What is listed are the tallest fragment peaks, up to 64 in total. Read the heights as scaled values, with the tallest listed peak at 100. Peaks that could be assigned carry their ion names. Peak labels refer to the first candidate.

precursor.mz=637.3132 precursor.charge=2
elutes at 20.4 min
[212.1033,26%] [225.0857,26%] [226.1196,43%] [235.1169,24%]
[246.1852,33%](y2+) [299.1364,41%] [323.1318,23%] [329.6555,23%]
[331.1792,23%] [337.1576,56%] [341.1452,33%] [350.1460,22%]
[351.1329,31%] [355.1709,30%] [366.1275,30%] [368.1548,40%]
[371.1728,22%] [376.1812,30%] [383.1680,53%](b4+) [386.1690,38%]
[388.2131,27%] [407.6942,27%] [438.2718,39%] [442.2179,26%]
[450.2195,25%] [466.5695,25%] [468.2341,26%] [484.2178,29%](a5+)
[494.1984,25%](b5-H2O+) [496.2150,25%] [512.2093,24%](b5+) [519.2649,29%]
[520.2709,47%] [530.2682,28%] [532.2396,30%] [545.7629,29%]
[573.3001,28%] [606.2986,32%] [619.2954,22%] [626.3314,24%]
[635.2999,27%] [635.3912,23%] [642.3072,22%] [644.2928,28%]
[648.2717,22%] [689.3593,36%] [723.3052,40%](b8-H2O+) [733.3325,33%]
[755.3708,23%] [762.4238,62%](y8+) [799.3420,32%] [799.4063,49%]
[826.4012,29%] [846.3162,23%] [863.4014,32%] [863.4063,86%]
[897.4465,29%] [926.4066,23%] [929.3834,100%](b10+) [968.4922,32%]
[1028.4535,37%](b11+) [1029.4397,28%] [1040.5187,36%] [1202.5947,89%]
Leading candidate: SGTHEGATGMVVK
Conf.: 0.50
Observed mass: 1272.612 Da

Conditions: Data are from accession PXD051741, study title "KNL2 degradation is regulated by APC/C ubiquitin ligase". Organism of origin: Arabidopsis thaliana. Proteolytic enzyme: trypsin. Measurements were performed with maXis as the instrument.